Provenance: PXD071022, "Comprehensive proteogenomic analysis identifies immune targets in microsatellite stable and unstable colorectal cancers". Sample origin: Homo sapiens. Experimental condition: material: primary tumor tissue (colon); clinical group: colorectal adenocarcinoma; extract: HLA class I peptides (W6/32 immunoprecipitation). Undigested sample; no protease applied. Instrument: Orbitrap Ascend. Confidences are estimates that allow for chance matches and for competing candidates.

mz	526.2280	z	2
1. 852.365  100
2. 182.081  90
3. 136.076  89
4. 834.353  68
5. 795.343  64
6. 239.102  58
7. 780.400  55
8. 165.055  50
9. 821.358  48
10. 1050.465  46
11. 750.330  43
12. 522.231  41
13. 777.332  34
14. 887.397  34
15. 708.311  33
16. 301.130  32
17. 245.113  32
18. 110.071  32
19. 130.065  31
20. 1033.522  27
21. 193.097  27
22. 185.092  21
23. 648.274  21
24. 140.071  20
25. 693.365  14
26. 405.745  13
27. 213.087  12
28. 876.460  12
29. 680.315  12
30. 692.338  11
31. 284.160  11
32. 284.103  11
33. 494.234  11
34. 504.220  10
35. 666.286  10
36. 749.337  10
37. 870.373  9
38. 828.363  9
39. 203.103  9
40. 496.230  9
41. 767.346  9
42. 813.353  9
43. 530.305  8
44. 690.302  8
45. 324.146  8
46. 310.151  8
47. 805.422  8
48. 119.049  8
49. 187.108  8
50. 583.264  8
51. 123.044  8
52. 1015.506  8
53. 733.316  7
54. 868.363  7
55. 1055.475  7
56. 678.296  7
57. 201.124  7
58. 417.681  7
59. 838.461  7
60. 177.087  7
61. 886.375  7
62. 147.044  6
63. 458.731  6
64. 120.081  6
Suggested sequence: ETATHWSGY
Probability correct: 99%
PTMs: none
Chemical formula: C47H62N12O16
Bonds covered: 3 of 8
From protein: Amine oxidase [flavin-containing] B (MAOB, P27338)
Taxon: Homo sapiens
Measured neutral mass: 1050.441 Da
Order not fixed by the main ion series: E1-T2, A3-S7
Annotated peaks:
852.365,b8-H2O
182.081,y1
136.076,immonium Y
795.343,b7-H2O
239.102,y2
821.358,y7
522.231,b5-H2O
708.311,b6-H2O
110.071,immonium H
213.087,b2-H2O
870.373,b8
203.103,a2
496.230,ATHW internal
813.353,b7
324.146,HW internal
310.151,ATH internal